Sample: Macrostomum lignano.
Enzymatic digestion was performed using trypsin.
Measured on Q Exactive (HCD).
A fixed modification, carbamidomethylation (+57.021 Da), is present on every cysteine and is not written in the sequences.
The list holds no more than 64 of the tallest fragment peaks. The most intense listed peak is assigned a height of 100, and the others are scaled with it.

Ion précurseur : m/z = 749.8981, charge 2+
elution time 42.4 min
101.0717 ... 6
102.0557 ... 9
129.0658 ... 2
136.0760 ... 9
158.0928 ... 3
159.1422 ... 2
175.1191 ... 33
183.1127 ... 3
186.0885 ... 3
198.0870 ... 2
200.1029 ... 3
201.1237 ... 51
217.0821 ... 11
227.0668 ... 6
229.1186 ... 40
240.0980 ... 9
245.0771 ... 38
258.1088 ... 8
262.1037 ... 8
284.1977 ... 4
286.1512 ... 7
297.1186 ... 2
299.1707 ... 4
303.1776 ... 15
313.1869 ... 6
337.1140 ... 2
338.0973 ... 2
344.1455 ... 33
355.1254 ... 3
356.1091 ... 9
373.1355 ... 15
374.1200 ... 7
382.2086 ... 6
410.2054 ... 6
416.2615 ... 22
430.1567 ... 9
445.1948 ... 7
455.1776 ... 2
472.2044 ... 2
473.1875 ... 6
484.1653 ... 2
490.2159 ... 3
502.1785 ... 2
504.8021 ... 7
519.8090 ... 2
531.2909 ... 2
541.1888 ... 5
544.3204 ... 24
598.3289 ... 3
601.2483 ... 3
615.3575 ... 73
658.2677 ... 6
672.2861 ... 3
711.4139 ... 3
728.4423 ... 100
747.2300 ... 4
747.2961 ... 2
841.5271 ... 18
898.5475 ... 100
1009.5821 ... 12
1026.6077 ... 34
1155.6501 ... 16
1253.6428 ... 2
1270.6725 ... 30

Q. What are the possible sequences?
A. VEDEQGIIAQLQR (confidence 0.99)

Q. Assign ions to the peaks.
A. 175.1191 (y1), 303.1776 (y2), 416.2615 (y3), 544.3204 (y4), 615.3575 (y5), 728.4423 (y6), 841.5271 (y7), 898.5475 (y8), 1026.6077 (y9), 1155.6501 (y10), 1270.6725 (y11), 229.1186 (b2), 344.1455 (b3), 473.1875 (b4), 601.2483 (b5), 658.2677 (b6), 158.0928 (y1-NH3), 286.1512 (y2-NH3), 598.3289 (y5-NH3), 711.4139 (y6-NH3), 1009.5821 (y9-NH3), 1253.6428 (y11-NH3), 455.1776 (b4-H2O), 201.1237 (a2), 445.1948 (a4), 186.0885 (QG internal), 200.1029 (AQ internal), 217.0821 (ED-CO internal), 227.0668 (ED-H2O internal), 240.0980 (EQ-H2O internal), 245.0771 (ED internal), 258.1088 (EQ internal), 284.1977 (GII internal), 299.1707 (QGI internal), 313.1869 (IAQ internal), 355.1254 (DEQ-H2O internal), 356.1091 (EDE-H2O internal), 373.1355 (DEQ internal), 374.1200 (EDE internal), 430.1567 (DEQG internal), 502.1785 (EDEQ internal), 101.0717 (immonium Q), 102.0557 (immonium E)

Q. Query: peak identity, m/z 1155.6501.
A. At m/z 1155.6501: y10, corresponding to the last 10 residues (EQGIIAQLQR), charge 1+.

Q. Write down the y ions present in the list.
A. y1, y2, y3, y4, y5, y6, y7, y8, y9, y10 and y11.

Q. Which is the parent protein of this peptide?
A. Paramyosin (A0A1I8H0I2), residues 1140 to 1152; number of other genes with the same peptide: 13.

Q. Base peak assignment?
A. Ion y6 is the peak at m/z 728.4423: the last 6 residues (IAQLQR), charge 1+.